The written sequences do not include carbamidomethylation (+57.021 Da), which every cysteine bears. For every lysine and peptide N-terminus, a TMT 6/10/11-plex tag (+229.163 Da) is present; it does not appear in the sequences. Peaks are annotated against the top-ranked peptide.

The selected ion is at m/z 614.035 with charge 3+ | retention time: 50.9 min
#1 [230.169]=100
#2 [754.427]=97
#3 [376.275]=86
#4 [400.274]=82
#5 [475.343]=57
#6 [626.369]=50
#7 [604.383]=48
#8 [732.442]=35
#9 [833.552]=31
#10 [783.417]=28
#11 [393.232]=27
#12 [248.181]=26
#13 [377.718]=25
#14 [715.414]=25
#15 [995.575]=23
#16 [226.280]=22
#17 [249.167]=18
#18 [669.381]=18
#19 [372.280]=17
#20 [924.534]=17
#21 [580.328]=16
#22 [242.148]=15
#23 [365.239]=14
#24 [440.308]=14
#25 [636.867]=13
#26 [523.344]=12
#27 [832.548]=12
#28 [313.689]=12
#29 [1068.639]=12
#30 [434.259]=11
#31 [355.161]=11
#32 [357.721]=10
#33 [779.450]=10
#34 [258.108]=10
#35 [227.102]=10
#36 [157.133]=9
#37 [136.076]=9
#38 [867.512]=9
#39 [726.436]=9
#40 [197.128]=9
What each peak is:
y1 +K: 376.275
y2 +V: 475.343
y3 +E: 604.383
y4 +Q: 732.442
b2 +GI: 400.274
b4 +PE: 626.369
b5 +Q: 754.427
b6 +I: 867.512
b7 +G: 924.534
b8 +A: 995.575
y4-NH3: 715.414
y4-H2O²⁺: 357.721
a2: 372.280
a5: 726.436
int(PE): 227.102
int(QI): 242.148
int(EQ): 258.108
int(PEQ): 355.161
whole tag: 230.169
Hits:
#1 GIPEQIGALQEVK, confident
Mods: only the fixed ones | Theoretical neutral mass: 1839.0871 Da | Cleavages seen: 10 of 12 | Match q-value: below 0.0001 | From protein: Volume-regulated anion channel subunit LRRC8E (LRRC8E, Q6NSJ5) | Protein positions: 76-88 | Taxon: Homo sapiens | Precursor neutral mass: 1839.083 Da

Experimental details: The analysed material came from Homo sapiens. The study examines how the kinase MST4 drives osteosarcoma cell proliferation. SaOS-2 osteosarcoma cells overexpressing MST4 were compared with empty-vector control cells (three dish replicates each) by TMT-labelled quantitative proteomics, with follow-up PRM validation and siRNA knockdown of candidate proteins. Conditions of this sample: strain: SaOS-2; material: osteosarcoma cells; tmt mix: MST4 overexpression and empty vector control, three replicates each. enzyme=trypsin. The peptide ions were fragmented by HCD; the mass spectrometer was Orbitrap Fusion.